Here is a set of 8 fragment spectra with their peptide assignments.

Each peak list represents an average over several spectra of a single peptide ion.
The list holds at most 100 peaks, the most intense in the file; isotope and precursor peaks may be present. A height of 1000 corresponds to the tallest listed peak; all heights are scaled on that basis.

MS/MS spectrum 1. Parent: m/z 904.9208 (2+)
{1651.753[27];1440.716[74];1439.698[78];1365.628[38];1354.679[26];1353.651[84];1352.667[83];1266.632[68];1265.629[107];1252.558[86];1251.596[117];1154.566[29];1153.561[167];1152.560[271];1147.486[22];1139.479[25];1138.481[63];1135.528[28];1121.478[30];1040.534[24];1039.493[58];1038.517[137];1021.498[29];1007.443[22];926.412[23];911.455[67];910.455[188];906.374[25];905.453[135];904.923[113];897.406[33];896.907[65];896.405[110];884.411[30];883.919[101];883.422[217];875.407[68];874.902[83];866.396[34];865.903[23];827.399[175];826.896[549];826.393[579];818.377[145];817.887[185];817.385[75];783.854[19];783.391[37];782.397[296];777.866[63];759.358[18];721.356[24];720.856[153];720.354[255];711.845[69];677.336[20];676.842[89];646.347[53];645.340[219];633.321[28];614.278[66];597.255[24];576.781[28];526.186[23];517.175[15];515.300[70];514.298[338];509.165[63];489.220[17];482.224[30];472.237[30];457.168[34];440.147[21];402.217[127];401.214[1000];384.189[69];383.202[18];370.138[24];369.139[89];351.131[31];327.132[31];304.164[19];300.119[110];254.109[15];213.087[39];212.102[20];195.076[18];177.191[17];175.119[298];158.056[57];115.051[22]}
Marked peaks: 175.12 (y1 +R), 304.16 (y2 +E), 401.21 (y3 +P), 514.30 (y4 +L), 645.34 (y5 +M), 782.40 (y6 +H), 910.46 (y7 +Q), 1038.52 (y8 +Q), 1152.56 (y9 +N), 576.78 (y9(2+)), 1265.63 (y10 +L), 633.32 (y10(2+)), 1352.67 (y11 +S), 676.84 (y11(2+)), 212.10 (b2 +NP), 327.13 (b3 +D), 457.17 (b4 +S(carb)), 383.20 (y3-H2O), 384.19 (y3-NH3), 1021.50 (y8-NH3), 1135.53 (y9-NH3), 195.08 (b2-NH3), 440.15 (b4-NH3), 526.19 (b5-H2O), 1147.49 (b10-NH3), 896.41 (parent-NH3(2+)), 904.92 (parent(2+)), 213.09 (internal-PD), 402.22 (y3 isotope), 515.30 (y4 isotope), 646.35 (y5 isotope), 677.34 (y11(2+) isotope), 783.39 (y6 isotope), 896.91 (parent-NH3(2+) isotope), 897.41 (parent-NH3(2+) 2nd isotope), 911.46 (y7 isotope), 1153.56 (y9 isotope), 1154.57 (y9 2nd isotope), 1266.63 (y10 isotope), 1353.65 (y11 isotope)
Assignment: NPDS(carb)SLNQQHMLPER
Confidence: very high
Modifications: carbamylation on S4 | Residues the ladder does not order: N1-P2

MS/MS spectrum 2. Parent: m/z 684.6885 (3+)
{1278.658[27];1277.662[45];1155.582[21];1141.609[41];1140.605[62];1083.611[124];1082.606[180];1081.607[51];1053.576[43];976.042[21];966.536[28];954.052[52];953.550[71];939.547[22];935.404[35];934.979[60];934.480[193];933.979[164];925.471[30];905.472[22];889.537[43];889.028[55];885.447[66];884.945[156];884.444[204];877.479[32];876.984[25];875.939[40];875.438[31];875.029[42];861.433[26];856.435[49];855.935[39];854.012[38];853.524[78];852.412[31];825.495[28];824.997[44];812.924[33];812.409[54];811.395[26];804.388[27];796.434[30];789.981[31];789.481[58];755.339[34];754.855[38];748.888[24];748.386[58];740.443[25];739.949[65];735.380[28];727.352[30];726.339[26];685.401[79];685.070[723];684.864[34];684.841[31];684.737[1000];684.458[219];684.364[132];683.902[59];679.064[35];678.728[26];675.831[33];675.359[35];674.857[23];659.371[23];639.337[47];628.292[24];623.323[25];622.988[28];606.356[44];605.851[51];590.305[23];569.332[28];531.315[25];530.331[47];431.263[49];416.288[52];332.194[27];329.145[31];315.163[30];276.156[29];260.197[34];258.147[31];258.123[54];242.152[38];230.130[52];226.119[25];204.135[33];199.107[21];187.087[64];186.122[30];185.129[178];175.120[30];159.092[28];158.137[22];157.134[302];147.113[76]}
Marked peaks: 147.11 (y1 +K), 260.20 (y2 +L), 416.29 (y4 +GV), 531.32 (y5 +D), 659.37 (y6 +Q), 796.43 (y7 +H), 966.54 (y9 +GI), 1053.58 (y10 +S), 1140.61 (y11 +S), 1277.66 (y12 +H), 639.34 (y12(2+)), 674.86 (y13(2+) +A), 812.92 (y16(2+) +GAF(deam)), 856.44 (y17(2+) +S), 623.32 (y19(3+) +VG), 185.13 (b2 +AI), 804.39 (y16-NH3(2+)), 875.94 (y18-H2O(2+)), 925.47 (y19-H2O(2+)), 157.13 (a2), 258.15 (internal-SGI), 158.14 (a2 isotope), 675.36 (y13(2+) isotope), 1141.61 (y11 isotope), 1278.66 (y12 isotope)
Assignment: AIVGSGAF(deam)AHSSGIHQDGVLK
Confidence: very high
Modifications: deamidation on F8 | Residues the ladder does not order: A1-I2, V3-G4, G6-F8, G13-I14, G18-V19

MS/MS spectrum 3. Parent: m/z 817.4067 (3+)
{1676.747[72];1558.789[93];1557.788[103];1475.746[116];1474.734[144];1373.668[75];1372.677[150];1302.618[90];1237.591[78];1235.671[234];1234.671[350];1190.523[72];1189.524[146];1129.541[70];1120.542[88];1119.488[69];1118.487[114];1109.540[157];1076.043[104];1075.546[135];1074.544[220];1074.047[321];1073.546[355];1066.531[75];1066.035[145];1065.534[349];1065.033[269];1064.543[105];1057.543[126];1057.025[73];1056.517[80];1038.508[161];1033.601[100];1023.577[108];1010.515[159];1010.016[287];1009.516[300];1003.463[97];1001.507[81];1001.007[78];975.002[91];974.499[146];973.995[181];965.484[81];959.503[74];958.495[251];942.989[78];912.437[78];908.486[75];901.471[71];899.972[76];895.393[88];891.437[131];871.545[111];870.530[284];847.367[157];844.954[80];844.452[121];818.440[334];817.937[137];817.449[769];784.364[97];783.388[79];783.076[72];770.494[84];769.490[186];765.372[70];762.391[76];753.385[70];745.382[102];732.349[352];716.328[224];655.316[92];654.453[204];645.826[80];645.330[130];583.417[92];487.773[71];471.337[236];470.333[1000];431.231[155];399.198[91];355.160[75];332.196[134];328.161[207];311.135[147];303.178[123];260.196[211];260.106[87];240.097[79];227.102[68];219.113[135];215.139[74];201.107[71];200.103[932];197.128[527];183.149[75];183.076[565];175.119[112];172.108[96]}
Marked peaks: 260.20 (y2 +LK), 470.33 (y4 +PL), 583.42 (y5 +L), 654.45 (y6 +A), 769.49 (y7 +D), 870.53 (y8 +T), 1033.60 (y9 +Y), 1234.67 (y11 +SN), 200.10 (b2 +AQ), 328.16 (b3 +Q), 399.20 (b4 +A), 1474.73 (y13-NH3), 183.08 (b2-NH3), 311.14 (b3-NH3), 172.11 (a2), 201.11 (b2 isotope), 471.34 (y4 isotope), 770.49 (y7 isotope), 871.55 (y8 isotope), 1235.67 (y11 isotope), 1475.75 (y13-NH3 isotope)
Assignment: AQQAMQLM(cam)QESNYTDALPLLK
Confidence: high
Not ruled out: AQQAM(cam)QLMQESNYTDALPLLK [very low]
Modifications: carbamidomethylation on M8 | Residues the ladder does not order: A1-Q2, M5-E10, S11-N12, P18-L19, L20-K21

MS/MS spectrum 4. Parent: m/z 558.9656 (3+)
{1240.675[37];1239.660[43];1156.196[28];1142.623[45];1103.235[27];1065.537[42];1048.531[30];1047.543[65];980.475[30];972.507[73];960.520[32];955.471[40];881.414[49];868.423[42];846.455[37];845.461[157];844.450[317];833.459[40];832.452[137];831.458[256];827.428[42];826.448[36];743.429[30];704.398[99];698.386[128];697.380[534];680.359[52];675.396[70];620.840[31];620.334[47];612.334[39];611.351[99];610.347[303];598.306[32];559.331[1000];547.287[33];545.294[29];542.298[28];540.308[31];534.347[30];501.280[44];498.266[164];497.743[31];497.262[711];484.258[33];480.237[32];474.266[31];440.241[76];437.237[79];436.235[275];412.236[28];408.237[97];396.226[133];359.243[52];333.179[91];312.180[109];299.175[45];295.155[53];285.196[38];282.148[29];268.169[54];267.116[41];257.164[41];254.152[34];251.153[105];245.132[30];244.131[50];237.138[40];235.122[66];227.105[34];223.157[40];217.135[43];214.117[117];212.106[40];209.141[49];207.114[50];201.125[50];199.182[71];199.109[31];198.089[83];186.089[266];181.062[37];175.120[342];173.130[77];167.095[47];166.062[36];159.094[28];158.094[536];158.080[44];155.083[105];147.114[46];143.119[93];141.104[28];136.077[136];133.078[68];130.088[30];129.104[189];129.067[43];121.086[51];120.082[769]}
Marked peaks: 175.12 (y1 +R), 312.18 (y2 +H), 440.24 (y3 +Q), 497.26 (y4 +G), 610.35 (y5 +L), 697.38 (y6 +S), 844.45 (y7 +F), 972.51 (y8 +Q), 1142.62 (y10 +GL), 1239.66 (y11 +P), 620.33 (y11(2+)), 186.09 (b2 +(cam)-GA), 299.18 (b3 +L), 436.24 (b4 +H), 831.46 (b8), 295.16 (y2-NH3), 480.24 (y4-NH3), 680.36 (y6-NH3), 826.45 (y7-H2O), 827.43 (y7-NH3), 955.47 (y8-NH3), 960.52 (b9-H2O), 1047.54 (b10-H2O), 1048.53 (b10-NH3), 158.09 (a2), 408.24 (a4), 155.08 (internal-PG), 173.13 (internal-SL-CO), 201.13 (internal-SL), 223.16 (internal-LH-CO), 235.12 (internal-HP), 251.15 (internal-LH), 268.17 (internal-PGL), 396.23 (internal-PGLQ), 120.08 (imm(F)), 121.09 (imm(F) isotope), 159.09 (a2 isotope), 437.24 (b4 isotope), 498.27 (y4 isotope), 611.35 (y5 isotope), 620.84 (y11(2+) isotope), 698.39 (y6 isotope), 832.45 (b8 isotope), 833.46 (b8 2nd isotope), 845.46 (y7 isotope), 846.46 (y7 2nd isotope), 1240.68 (y11 isotope)
Assignment: (cam)-GALHPGLQFSLGQHR
Confidence: very high
Modifications: carbamidomethylation on the N-terminus | Residues the ladder does not order: G1-A2, G6-L7

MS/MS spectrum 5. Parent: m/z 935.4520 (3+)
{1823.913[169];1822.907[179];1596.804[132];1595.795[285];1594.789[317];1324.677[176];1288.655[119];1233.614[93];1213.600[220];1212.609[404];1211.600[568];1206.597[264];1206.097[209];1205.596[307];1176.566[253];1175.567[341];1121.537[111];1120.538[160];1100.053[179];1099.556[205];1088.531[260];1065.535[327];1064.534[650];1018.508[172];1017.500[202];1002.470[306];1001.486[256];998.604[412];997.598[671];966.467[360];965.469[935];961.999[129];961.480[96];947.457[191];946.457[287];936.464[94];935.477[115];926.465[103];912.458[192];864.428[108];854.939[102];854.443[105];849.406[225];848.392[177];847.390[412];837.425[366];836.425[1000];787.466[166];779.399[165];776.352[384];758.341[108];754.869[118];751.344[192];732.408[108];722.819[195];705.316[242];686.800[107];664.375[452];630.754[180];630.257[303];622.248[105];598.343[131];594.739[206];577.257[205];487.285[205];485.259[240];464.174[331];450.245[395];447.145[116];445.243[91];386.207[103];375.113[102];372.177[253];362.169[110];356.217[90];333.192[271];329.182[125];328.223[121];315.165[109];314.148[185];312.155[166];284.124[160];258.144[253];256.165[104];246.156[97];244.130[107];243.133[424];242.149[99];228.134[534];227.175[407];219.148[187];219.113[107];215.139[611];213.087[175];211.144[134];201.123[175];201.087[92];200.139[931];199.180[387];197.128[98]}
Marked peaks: 246.16 (y2 +AR), 450.25 (y4 +GF), 664.38 (y6 +TI), 779.40 (y7 +D), 836.43 (y8 +G), 965.47 (y9 +E), 1064.53 (y10 +V), 1211.60 (y11 +F), 1324.68 (y12 +L), 315.17 (b3 +NSL), 386.21 (b4 +A), 258.14 (internal-SLG), 445.24 (internal-PSFL), 837.43 (y8 isotope), 966.47 (y9 isotope), 1065.54 (y10 isotope), 1212.61 (y11 isotope), 1213.60 (y11 2nd isotope)
Assignment: NSLADDESLGFPSFLFVEGDTIGFAR
Confidence: very high
Modifications: none | Residues the ladder does not order: N1-L3, D5-F14, T21-I22, G23-F24, A25-R26

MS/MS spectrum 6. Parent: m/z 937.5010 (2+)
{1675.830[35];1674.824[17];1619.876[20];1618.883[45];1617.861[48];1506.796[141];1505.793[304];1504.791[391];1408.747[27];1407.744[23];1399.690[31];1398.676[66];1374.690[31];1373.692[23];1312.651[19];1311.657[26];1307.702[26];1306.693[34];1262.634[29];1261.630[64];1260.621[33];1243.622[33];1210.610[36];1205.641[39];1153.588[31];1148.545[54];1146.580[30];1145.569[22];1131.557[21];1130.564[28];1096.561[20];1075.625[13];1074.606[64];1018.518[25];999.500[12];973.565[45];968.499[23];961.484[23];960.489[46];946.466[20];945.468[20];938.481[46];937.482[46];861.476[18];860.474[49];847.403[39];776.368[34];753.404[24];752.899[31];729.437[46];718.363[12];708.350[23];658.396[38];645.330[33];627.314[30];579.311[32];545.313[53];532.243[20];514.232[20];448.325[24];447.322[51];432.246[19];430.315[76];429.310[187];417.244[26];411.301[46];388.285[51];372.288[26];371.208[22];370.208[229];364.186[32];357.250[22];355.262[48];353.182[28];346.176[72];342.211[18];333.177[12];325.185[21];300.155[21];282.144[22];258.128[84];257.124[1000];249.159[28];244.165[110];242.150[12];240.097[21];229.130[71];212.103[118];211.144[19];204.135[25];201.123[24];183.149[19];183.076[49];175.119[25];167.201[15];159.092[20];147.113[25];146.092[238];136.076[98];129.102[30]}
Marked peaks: 147.11 (y1 +K), 244.17 (y2 +P), 357.25 (y3 +L), 545.31 (y5 +GM), 658.40 (y6 +L), 729.44 (y7 +A), 860.47 (y8 +M), 973.57 (y9 +L), 1074.61 (y10 +T), 1205.64 (y11 +M), 1306.69 (y12 +T), 1407.74 (y13 +T), 1504.79 (y14 +P), 752.90 (y14(2+)), 1617.86 (y15 +L), 257.12 (b2 +(cam)-AQ), 370.21 (b3 +L), 1145.57 (b10), 129.10 (y1-H2O), 645.33 (y12-NH3(2+)), 240.10 (b2-NH3), 353.18 (b3-NH3), 229.13 (a2), 342.21 (a3), 183.15 (internal-LP-CO), 211.14 (internal-LP), 242.15 (internal-QL), 282.14 (internal-PTT-H2O), 300.16 (internal-PTT), 346.18 (internal-MTL), 532.24 (internal-PTTMT), 258.13 (b2 isotope), 371.21 (b3 isotope), 753.40 (y14(2+) isotope), 861.48 (y8 isotope), 1075.63 (y10 isotope), 1146.58 (b10 isotope), 1307.70 (y12 isotope), 1408.75 (y13 isotope), 1505.79 (y14 isotope), 1506.80 (y14 2nd isotope), 1618.88 (y15 isotope), 1619.88 (y15 2nd isotope)
Assignment: (cam)-AQLPTTMTLMALGMLPK
Confidence: very high
Modifications: carbamidomethylation on the N-terminus | Residues the ladder does not order: A1-Q2, G13-M14

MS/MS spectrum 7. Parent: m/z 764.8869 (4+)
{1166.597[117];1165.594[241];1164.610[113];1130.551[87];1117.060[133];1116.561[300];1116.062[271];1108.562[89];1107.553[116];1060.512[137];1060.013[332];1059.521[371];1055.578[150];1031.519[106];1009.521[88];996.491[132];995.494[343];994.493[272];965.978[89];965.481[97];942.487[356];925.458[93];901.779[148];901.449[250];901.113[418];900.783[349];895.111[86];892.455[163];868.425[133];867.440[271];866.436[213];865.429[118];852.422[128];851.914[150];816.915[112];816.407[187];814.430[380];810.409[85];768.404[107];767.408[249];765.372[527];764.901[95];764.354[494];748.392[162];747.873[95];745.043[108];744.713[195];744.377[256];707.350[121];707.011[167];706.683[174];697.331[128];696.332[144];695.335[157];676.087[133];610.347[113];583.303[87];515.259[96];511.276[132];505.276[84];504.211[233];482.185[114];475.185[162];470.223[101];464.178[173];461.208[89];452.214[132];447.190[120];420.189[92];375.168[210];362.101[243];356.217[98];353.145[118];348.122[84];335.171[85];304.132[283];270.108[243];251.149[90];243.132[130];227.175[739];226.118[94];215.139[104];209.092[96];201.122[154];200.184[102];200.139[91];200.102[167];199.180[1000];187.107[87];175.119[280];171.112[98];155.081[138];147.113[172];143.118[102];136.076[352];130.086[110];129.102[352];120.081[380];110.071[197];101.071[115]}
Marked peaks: 147.11 (y1 +K), 748.39 (y7), 892.46 (y9 +GS), 515.26 (y10(2+) +H), 1130.55 (y11 +T), 747.87 (y15(2+)), 816.41 (y16(2+) +H), 851.91 (y17(2+) +A), 676.09 (y27(4+)), 227.18 (b2 +LL), 356.22 (b3 +E), 810.41 (b16(2+)), 129.10 (y1-H2O), 130.09 (y1-NH3), 187.11 (y2-NH3), 1107.55 (y22-H2O(2+)), 199.18 (a2), 270.11 (internal-PGD), 470.22 (internal-PGDTV), 583.30 (internal-PGDTVL), 110.07 (imm(H)), 120.08 (imm(F)), 200.18 (a2 isotope), 816.92 (y16(2+) isotope), 852.42 (y17(2+) isotope)
Assignment: LLEPGDTVLGMN(deam)LAHGGHLTHGSPVNFSGK
Confidence: very high
Modifications: deamidation on N12 | Residues the ladder does not order: P4-L13, G17-L19, G22-S23, P24-G29

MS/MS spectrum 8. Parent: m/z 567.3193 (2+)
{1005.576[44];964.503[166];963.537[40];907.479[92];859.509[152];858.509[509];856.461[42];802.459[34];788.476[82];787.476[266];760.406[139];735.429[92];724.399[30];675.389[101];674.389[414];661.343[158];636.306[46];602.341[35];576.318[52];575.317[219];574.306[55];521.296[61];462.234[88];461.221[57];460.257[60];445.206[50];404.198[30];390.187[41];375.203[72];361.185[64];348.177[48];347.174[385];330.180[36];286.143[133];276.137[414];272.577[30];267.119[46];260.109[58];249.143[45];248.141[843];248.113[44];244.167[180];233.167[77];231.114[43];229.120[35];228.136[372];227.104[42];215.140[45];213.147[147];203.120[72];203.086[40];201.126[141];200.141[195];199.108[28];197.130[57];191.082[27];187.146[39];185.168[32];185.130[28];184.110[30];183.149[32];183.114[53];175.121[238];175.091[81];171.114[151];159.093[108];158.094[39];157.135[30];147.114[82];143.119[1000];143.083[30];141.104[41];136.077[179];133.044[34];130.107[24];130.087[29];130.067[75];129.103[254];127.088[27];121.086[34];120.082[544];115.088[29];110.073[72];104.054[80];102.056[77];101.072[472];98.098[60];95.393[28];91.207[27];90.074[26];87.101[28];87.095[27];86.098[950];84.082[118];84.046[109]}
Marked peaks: 175.12 (y1 +R), 361.19 (y3 +GE), 462.23 (y4 +T), 575.32 (y5 +I), 674.39 (y6 +V), 787.48 (y7 +I), 858.51 (y8 +A), 1005.58 (y9 +F), 276.14 (b2 +(cam)-AF), 347.17 (b3 +A), 460.26 (b4 +I), 158.09 (y1-NH3), 445.21 (y4-NH3), 101.07 (a1), 248.14 (a2), 157.14 (internal-AI-CO), 185.13 (internal-AI), 187.15 (internal-IT-CO), 197.13 (internal-IT-H2O), 215.14 (internal-IT), 84.05 (imm(E-H2O)), 86.10 (imm(L/I)), 102.06 (imm(E)), 120.08 (imm(F)), 87.10 (imm(L/I) isotope), 121.09 (imm(F) isotope), 249.14 (a2 isotope), 348.18 (b3 isotope), 576.32 (y5 isotope), 675.39 (y6 isotope), 788.48 (y7 isotope), 859.51 (y8 isotope)
Assignment: (cam)-AFAIVITGER
Confidence: very high
Modifications: carbamidomethylation on the N-terminus | Residues the ladder does not order: G8-E9

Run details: Sample from Escherichia coli. Fragment ions were generated by HCD.